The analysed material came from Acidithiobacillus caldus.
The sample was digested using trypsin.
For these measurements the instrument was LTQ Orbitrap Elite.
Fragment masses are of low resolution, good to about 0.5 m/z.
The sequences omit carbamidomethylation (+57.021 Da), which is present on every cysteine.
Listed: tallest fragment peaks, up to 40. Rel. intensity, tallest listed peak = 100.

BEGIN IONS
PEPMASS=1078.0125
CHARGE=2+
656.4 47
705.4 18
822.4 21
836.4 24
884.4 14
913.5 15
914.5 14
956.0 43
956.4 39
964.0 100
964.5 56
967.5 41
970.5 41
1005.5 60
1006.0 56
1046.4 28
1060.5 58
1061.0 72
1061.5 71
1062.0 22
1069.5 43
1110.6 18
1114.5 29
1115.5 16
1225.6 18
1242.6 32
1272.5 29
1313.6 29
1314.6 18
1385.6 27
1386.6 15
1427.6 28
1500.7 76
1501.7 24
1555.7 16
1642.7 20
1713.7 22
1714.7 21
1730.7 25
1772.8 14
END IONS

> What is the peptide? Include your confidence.
#1 AQEIASQNAQFMMNHAHVK (99%)

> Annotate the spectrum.
y6	705.4
y7	836.4
b9	913.5
y8	967.5
y9	1114.5
y9 isotope	1115.5
y10-NH3	1225.6
y10	1242.6
y11	1313.6
y11 isotope	1314.6
y12	1427.6
y13	1555.7
y14	1642.7
y15	1713.7
y15 isotope	1714.7
b16	1772.8

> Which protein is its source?
Peptidoglycan-associated lipoprotein (pal, A0A1E7YUL5), residues 97 to 115.

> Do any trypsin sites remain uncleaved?
There are none.

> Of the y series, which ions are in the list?
y6, y7, y8, y9, y10, y11, y12, y13, y14 and y15.